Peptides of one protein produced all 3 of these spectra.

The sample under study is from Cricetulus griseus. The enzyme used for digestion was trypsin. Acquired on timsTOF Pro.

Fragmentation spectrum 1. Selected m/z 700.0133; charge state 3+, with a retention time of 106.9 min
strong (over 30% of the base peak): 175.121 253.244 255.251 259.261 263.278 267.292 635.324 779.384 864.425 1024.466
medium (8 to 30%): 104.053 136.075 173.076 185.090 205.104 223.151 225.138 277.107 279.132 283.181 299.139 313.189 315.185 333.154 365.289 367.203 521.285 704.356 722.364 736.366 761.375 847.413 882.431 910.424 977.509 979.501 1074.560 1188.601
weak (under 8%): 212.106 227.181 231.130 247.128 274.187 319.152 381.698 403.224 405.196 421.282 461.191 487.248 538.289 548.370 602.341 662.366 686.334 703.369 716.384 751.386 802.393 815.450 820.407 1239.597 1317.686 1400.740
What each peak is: y1 at 175.121, y2 at 274.187, y3 at 403.224, y6 at 736.366, y7 at 864.425, y8 at 977.509, y9 at 1074.560, y10 at 1188.601, b2 at 521.285, b3 at 635.324, b4 at 722.364, b5 at 779.384, b6 at 910.424, b7 at 1024.466, y4-NH3 at 487.248, b4-H2O at 704.356, b5-H2O at 761.375, a5 at 751.386, a6 at 882.431, M immonium at 104.053
Putative peptide: [TMTpro]-SENSGMNPIQTMTEVR, 0.99

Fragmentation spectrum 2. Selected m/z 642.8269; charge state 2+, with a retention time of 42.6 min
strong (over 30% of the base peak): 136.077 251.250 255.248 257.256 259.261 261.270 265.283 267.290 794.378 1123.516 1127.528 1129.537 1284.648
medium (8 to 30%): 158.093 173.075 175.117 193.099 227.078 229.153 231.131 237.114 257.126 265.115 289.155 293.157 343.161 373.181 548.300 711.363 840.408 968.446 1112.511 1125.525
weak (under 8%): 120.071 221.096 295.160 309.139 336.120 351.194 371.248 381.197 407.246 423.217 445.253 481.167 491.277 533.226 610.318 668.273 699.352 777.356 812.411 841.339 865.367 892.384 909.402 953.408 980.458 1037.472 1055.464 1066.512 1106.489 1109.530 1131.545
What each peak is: y1 at 175.117, y4 at 445.253, y7 at 794.378, y8 at 909.402, b2 at 491.277, b3 at 548.300, b4 at 711.363, b5 at 840.408, b6 at 968.446, y1-NH3 at 158.093, y7-NH3 at 777.356, y8-NH3 at 892.384, a5 at 812.411, precursor at 1284.648, Y immonium at 136.077
Putative peptide: [TMTpro]-ADGYEQAAR, 0.99

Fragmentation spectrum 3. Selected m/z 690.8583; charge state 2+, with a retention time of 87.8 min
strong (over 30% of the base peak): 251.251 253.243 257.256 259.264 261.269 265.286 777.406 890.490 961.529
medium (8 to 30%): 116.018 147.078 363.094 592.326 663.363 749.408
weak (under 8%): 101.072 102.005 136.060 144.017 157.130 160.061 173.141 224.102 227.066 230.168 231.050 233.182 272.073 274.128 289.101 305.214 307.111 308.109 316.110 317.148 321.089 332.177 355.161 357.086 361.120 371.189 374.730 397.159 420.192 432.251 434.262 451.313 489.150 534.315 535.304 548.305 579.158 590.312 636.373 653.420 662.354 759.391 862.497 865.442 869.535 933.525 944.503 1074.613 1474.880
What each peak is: y1 at 147.078, y2 at 307.111, y3 at 420.192, b1 at 434.262, b2 at 535.304, b3 at 592.326, b4 at 663.363, b5 at 777.406, b6 at 890.490, b7 at 961.529, b8 at 1074.613, b5-H2O at 759.391, b7-NH3 at 944.503, a5 at 749.408, a6 at 862.497, Q immonium at 101.072, tag ion at 305.214
Putative peptide: [TMTpro]-ETGANLAIC[Carbamidomethyl]Q, 0.99

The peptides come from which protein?
T-complex protein 1 subunit epsilon (Cct5, G3H7K5).

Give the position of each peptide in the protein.
ADGYEQAAR (134-142), ETGANLAICQ (294-303), SENSGMNPIQTMTEVR (463-478).

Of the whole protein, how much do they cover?
The peptides include 35 of the 541 residues of the protein (6%).